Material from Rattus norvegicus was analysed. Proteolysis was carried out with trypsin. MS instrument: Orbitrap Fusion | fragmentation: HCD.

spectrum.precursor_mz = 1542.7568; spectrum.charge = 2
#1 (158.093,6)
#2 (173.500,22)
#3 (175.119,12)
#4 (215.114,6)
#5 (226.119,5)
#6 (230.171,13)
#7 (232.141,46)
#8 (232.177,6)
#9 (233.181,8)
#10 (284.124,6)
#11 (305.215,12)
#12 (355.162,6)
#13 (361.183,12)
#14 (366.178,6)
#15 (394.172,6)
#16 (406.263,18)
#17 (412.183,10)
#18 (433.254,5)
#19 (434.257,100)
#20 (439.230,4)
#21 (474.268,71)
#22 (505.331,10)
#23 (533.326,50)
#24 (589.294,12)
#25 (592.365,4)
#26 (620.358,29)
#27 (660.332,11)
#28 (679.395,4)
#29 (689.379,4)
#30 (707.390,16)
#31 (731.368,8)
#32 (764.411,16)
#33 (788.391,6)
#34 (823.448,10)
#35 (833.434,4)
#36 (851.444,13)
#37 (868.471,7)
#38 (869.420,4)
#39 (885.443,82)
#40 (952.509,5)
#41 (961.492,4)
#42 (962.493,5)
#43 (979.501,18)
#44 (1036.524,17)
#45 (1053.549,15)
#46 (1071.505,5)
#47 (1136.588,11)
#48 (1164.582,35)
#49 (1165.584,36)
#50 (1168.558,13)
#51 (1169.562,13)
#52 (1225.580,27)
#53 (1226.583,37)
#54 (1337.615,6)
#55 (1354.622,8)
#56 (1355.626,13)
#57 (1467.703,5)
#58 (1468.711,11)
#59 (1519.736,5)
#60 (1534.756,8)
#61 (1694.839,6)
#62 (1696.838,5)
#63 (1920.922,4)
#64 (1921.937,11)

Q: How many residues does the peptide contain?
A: Peptide length = 29 residues.

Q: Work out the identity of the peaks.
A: 175.119 is y1; 232.141 is y2; 361.183 is y3; 474.268 is y4; 589.294 is y5; 660.332 is y6; 731.368 is y7; 788.391 is y8; 885.443 is y9; 1071.505 is y11; 1168.558 is y12; 1225.580 is y13; 1354.622 is y14; 1467.703 is y15; 1694.839 is y18; 1920.922 is y20; 434.257 is b1; 533.326 is b2; 620.358 is b3; 707.390 is b4; 764.411 is b5; 851.444 is b6; 979.501 is b7; 1036.524 is b8; 1164.582 is b9; 158.093 is y1-NH3; 215.114 is y2-NH3; 689.379 is b4-H2O; 833.434 is b6-H2O; 961.492 is b7-H2O; 406.263 is a1; 505.331 is a2; 592.365 is a3; 679.395 is a4; 823.448 is a6; 1136.588 is a9; 226.119 is internal QP; 284.124 is internal PEG; 355.162 is internal QPE; 412.183 is internal GQPE; 305.215 is intact tag; 1165.584 is b9 isotope; 1169.562 is y12 isotope; 1226.583 is y13 isotope

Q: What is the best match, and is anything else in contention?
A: (+304.21)-EVSSGSQGQPEGAVIEGPGEPGAADLEGR
Confidence: 0.99

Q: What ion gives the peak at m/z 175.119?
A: Peak m/z 175.119 -> y1: the last residue (R), charge 1+.

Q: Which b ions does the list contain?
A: b1, b2, b3, b4, b5, b6, b7, b8 and b9.

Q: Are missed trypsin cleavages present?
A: No missed cleavages.

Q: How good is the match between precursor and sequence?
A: The mass error is +0.7 ppm, as the calculated m/z is 1542.7557.